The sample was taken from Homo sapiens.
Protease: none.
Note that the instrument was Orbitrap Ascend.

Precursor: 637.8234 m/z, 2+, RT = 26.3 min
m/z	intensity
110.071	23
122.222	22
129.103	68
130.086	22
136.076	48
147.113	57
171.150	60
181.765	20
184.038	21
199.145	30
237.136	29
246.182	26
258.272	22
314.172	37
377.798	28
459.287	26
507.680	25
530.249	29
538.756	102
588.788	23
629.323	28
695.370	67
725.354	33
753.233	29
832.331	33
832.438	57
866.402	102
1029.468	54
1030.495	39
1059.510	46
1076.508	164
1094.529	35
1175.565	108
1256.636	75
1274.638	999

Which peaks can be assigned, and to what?
110.071: imm(H)
129.103: y(1)-H2O
130.086: y(1)-NH3
136.076: imm(Y)
147.113: y(1)
171.150: a(2)
199.145: b(2)
246.182: y(2)
314.172: b(3)
538.756: y(9)++
695.370: y(6)
832.438: y(7)
866.402: b(8)
1029.468: b(9)
1076.508: y(9)
1175.565: y(10)
1274.638: parent

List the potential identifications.
VVDEHTGQYVK (prob. 99%)

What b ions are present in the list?
b2, b3, b8 and b9.

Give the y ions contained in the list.
y1, y2, y6, y7, y9 and y10.

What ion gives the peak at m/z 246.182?
The m/z 246.182 peak is y(2), meaning the last 2 residues (VK), charge 1+.

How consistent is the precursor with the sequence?
Referenced to the computed m/z of 637.8224, the error is +1.6 ppm.